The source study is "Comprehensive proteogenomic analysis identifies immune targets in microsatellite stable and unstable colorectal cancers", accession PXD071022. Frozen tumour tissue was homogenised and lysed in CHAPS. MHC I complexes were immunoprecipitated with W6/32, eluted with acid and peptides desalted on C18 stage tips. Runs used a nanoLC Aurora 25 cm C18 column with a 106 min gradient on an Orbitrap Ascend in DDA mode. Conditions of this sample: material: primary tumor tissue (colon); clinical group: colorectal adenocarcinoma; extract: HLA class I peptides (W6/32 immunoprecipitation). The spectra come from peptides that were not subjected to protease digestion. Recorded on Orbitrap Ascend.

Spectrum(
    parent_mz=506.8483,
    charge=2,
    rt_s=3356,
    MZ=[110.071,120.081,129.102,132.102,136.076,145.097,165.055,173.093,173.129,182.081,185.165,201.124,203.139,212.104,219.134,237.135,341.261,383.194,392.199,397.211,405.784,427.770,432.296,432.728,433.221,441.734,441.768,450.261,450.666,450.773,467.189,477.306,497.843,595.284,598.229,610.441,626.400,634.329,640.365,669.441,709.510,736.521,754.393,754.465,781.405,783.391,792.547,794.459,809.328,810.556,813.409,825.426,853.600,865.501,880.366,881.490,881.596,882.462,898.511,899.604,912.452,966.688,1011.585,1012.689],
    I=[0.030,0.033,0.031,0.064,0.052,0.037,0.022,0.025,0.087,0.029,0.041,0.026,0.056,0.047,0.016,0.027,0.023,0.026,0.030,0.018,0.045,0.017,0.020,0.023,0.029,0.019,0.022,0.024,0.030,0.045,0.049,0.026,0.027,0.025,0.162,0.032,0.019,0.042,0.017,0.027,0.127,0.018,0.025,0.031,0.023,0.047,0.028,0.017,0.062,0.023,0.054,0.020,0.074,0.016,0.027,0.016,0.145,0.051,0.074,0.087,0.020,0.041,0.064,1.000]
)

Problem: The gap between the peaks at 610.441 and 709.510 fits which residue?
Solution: The step is 99.069; valine (V) has residue mass 99.068 and matches it.

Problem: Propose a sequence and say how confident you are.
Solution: IVRKLVTAL
Assignment confidence: 99%

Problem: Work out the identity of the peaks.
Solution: 132.102 -> y1, 203.139 -> y2, 899.604 -> y8, 610.441 -> b5, 709.510 -> b6, 810.556 -> b7, 405.784 -> b7 2+, 881.596 -> b8, 792.547 -> b7-H2O, 432.296 -> b8-H2O 2+, 185.165 -> a2, 853.600 -> a8, 497.843 -> parent-H2O 2+, 1012.689 -> parent